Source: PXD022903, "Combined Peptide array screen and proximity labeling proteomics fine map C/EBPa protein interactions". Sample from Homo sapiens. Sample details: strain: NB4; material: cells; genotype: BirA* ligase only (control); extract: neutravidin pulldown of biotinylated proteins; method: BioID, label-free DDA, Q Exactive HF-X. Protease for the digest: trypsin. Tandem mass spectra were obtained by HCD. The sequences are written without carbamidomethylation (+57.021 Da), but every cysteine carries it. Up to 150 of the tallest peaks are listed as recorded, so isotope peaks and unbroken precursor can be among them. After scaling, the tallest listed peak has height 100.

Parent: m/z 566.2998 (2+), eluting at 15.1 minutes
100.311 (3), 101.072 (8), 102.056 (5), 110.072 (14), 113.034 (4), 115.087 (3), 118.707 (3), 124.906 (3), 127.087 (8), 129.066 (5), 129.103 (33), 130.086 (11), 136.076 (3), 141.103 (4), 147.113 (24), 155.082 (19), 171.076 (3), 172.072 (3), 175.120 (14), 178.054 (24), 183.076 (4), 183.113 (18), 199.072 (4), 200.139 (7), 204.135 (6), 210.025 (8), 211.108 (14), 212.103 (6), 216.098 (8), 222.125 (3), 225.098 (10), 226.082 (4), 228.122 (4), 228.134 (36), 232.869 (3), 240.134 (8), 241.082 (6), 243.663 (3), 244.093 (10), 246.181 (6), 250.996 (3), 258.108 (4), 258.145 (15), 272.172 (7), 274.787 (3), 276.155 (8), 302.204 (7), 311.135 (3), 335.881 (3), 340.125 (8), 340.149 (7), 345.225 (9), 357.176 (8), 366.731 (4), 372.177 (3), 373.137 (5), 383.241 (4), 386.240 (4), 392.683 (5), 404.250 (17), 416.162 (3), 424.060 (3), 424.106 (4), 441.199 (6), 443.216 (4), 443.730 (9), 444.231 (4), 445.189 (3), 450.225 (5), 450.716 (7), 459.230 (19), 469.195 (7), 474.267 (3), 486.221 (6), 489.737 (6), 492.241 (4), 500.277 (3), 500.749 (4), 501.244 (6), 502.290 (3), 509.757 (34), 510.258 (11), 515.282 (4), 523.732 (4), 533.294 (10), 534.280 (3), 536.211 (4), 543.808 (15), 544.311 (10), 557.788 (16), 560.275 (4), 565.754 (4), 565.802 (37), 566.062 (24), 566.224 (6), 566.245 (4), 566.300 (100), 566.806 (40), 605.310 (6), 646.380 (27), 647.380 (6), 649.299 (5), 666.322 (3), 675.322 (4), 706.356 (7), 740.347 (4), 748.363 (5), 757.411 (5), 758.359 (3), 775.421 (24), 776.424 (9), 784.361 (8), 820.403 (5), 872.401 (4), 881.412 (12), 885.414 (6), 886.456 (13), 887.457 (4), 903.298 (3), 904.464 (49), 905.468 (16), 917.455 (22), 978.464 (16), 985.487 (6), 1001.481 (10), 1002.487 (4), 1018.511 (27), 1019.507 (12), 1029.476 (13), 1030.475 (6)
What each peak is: y1 (147.113), y2 (276.155), y3 (404.250), y4 (533.294), y5 (646.380), y6 (775.421), y7 (904.464), y8 (1018.511), y8++ (509.757), b2 (228.134), b3 (357.176), b4 (486.221), b8 (985.487), y1-H2O (129.103), y1-NH3 (130.086), y2-H2O (258.145), y3-H2O (386.240), y4-H2O (515.282), y6-H2O (757.411), y7-H2O (886.456), y7-H2O++ (443.730), y8-NH3 (1001.481), y8-H2O++ (500.749), y8-NH3++ (501.244), b2-NH3 (211.108), b3-NH3 (340.149), b4-NH3 (469.195), a2 (200.139), precursor-NH3++ (557.788), precursor++ (566.300), internal NE-CO (216.098), internal NE-H2O (226.082), internal NE (244.093), internal EEL (372.177), internal NEE (373.137), imm. E (102.056), y7-H2O++ iso1 (444.231), y8++ iso1 (510.258), precursor++ iso1 (566.806), y5 iso1 (647.380), y6 iso1 (776.424), y7-H2O iso1 (887.457), y7 iso1 (905.468), y8-NH3 iso1 (1002.487), y8 iso1 (1019.507)
Peptide call: LNEELEKEK, very strong
Monoisotopic mass: 1130.5819 Da; Precursor mass error: +2.8 ppm; Intensity explained: 53%; Backbone bonds with an ion: 8 of 8; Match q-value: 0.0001; Protein match: Rho GTPase-activating protein 25 (ARHGAP25, P42331); Location: 592-600; Species: Homo sapiens; Precursor neutral mass: 1130.585 Da